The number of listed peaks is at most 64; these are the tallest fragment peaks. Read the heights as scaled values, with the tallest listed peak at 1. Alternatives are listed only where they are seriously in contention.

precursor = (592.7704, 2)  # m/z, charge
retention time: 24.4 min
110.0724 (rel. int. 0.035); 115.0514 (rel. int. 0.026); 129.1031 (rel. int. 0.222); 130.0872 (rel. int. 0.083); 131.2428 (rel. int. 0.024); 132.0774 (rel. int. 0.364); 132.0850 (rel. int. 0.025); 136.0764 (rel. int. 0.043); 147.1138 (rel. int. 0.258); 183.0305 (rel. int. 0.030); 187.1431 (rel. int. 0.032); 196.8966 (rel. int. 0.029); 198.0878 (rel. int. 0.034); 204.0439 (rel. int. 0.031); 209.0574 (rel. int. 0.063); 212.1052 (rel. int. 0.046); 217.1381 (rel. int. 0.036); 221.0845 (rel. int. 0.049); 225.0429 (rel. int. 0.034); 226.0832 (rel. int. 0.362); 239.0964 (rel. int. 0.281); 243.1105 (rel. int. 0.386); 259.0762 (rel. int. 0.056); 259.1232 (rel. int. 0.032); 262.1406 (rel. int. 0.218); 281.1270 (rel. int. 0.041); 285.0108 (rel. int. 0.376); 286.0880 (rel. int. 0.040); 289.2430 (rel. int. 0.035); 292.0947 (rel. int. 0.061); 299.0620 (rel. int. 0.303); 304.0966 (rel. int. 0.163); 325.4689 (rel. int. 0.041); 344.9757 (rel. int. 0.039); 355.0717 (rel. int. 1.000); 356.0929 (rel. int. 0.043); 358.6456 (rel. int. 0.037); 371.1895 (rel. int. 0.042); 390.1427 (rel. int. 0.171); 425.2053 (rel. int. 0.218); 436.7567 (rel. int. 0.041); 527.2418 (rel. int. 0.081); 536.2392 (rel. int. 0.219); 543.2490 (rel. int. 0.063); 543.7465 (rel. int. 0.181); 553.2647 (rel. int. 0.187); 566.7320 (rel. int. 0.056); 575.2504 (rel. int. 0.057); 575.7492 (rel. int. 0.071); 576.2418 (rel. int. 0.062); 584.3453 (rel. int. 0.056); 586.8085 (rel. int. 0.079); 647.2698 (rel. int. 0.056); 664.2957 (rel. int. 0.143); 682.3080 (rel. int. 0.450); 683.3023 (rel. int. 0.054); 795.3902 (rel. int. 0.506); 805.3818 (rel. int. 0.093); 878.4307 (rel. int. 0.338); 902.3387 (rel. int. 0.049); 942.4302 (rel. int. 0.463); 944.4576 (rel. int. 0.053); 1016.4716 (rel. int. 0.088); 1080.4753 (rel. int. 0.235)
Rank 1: NQM[Oxidation]LEQYDK [high]
Mods: oxidation on M3
Formula: C49H77N13O19S
Calculated mass: 1183.5179 Da
Mass error: +7.0 ppm
Share of listed intensity explained: 47%
Taxon: Homo sapiens
Measured neutral mass: 1183.526 Da
Residues the ladder does not order: N1-Q2
Peaks accounted for:
110.0724 (rel. int. 0.035) n/a; 115.0514 (rel. int. 0.026) n/a; 129.1031 (rel. int. 0.222) y1-H2O; 130.0872 (rel. int. 0.083) y1-NH3; 131.2428 (rel. int. 0.024) n/a; 132.0774 (rel. int. 0.364) n/a; 132.0850 (rel. int. 0.025) n/a; 136.0764 (rel. int. 0.043) imm Y; 147.1138 (rel. int. 0.258) y1; 183.0305 (rel. int. 0.030) n/a; 187.1431 (rel. int. 0.032) n/a; 196.8966 (rel. int. 0.029) n/a; 198.0878 (rel. int. 0.034) n/a; 204.0439 (rel. int. 0.031) n/a; 209.0574 (rel. int. 0.063) n/a; 212.1052 (rel. int. 0.046) n/a; 217.1381 (rel. int. 0.036) n/a; 221.0845 (rel. int. 0.049) n/a; 225.0429 (rel. int. 0.034) n/a; 226.0832 (rel. int. 0.362) b2-NH3; 239.0964 (rel. int. 0.281) n/a; 243.1105 (rel. int. 0.386) b2; 259.0762 (rel. int. 0.056) n/a; 259.1232 (rel. int. 0.032) n/a; 262.1406 (rel. int. 0.218) y2; 281.1270 (rel. int. 0.041) n/a; 285.0108 (rel. int. 0.376) n/a; 286.0880 (rel. int. 0.040) n/a; 289.2430 (rel. int. 0.035) n/a; 292.0947 (rel. int. 0.061) n/a; 299.0620 (rel. int. 0.303) n/a; 304.0966 (rel. int. 0.163) n/a; 325.4689 (rel. int. 0.041) n/a; 344.9757 (rel. int. 0.039) n/a; 355.0717 (rel. int. 1.000) n/a; 356.0929 (rel. int. 0.043) n/a; 358.6456 (rel. int. 0.037) n/a; 371.1895 (rel. int. 0.042) n/a; 390.1427 (rel. int. 0.171) b3; 425.2053 (rel. int. 0.218) y3; 436.7567 (rel. int. 0.041) n/a; 527.2418 (rel. int. 0.081) n/a; 536.2392 (rel. int. 0.219) y4-NH3; 543.2490 (rel. int. 0.063) n/a; 543.7465 (rel. int. 0.181) n/a; 553.2647 (rel. int. 0.187) y4; 566.7320 (rel. int. 0.056) n/a; 575.2504 (rel. int. 0.057) n/a; 575.7492 (rel. int. 0.071) n/a; 576.2418 (rel. int. 0.062) n/a; 584.3453 (rel. int. 0.056) n/a; 586.8085 (rel. int. 0.079) n/a; 647.2698 (rel. int. 0.056) n/a; 664.2957 (rel. int. 0.143) y5-H2O; 682.3080 (rel. int. 0.450) y5; 683.3023 (rel. int. 0.054) n/a; 795.3902 (rel. int. 0.506) y6; 805.3818 (rel. int. 0.093) n/a; 878.4307 (rel. int. 0.338) y7-CH4SO; 902.3387 (rel. int. 0.049) n/a; 942.4302 (rel. int. 0.463) y7; 944.4576 (rel. int. 0.053) n/a; 1016.4716 (rel. int. 0.088) n/a; 1080.4753 (rel. int. 0.235) n/a

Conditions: Origin (species): Homo sapiens. The peptide ions were fragmented by HCD.